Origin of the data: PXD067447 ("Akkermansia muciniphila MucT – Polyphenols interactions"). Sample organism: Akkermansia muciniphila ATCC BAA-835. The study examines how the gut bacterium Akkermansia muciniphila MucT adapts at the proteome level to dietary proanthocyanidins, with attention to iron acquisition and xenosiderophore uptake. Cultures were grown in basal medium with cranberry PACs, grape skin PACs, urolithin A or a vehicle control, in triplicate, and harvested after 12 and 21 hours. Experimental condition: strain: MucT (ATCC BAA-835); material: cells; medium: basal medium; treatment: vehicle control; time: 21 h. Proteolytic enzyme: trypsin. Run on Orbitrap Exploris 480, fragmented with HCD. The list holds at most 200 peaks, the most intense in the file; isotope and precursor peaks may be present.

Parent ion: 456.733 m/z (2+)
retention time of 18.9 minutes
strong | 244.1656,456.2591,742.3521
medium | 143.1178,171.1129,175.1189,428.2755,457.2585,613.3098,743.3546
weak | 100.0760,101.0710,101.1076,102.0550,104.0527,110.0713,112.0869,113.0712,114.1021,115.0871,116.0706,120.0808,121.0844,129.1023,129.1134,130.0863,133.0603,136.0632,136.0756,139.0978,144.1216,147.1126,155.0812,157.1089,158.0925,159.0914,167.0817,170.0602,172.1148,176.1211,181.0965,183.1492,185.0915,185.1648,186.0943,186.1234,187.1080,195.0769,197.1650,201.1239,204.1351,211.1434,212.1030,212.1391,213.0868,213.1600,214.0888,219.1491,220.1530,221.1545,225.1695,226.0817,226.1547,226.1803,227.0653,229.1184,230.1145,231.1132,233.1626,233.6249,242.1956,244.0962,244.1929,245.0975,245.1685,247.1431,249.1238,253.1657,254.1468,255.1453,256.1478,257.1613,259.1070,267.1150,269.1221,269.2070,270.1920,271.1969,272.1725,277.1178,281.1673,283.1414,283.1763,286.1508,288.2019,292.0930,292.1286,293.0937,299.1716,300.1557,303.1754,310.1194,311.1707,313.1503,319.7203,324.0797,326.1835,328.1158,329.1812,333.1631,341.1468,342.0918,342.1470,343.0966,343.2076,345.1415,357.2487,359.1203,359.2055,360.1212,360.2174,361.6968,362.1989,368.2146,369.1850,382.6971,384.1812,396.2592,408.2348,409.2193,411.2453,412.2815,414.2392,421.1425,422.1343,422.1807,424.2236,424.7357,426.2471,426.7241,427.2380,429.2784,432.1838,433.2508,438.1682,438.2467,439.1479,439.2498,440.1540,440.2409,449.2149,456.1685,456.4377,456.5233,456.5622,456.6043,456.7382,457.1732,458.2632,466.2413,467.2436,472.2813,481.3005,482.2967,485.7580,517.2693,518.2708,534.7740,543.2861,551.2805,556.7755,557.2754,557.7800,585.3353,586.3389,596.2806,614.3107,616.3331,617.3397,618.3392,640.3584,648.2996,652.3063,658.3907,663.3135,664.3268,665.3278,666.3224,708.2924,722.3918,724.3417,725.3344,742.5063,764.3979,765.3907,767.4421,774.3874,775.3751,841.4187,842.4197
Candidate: AVEFYQR
Confidence: secure, 99%
Mods: none | Chemical formula: C42H61N11O12 | Explained intensity: 34% | Bonds covered: 6 of 6 | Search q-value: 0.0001 | From protein: GCN5-related N-acetyltransferase (Amuc_2172, B2UPV1) | Residues: 131-137
Ions assigned: {"101.07": "immonium Q", "102.06": "immonium E", "112.09": "immonium R-17", "120.08": "immonium F", "121.08": "immonium F+i", "129.11": "immonium R", "136.08": "immonium Y", "143.12": "a2", "144.12": "a2+i", "157.11": "y1-18", "158.09": "y1-17", "171.11": "b2", "172.11": "b2+i", "175.12": "y1", "176.12": "y1+i", "201.12": "internal-VE-28", "229.12": "internal-VE", "249.12": "internal-EF-28", "259.11": "internal-EF-18", "277.12": "internal-EF", "286.15": "y2-17", "292.13": "internal-YQ", "300.16": "b3", "303.18": "y2", "449.21": "y3-17", "466.24": "y3", "467.24": "y3+i", "596.28": "y4-17", "613.31": "y4", "614.31": "y4+i", "724.34": "y5-18", "742.35": "y5", "743.35": "y5+i", "841.42": "y6", "842.42": "y6+i"}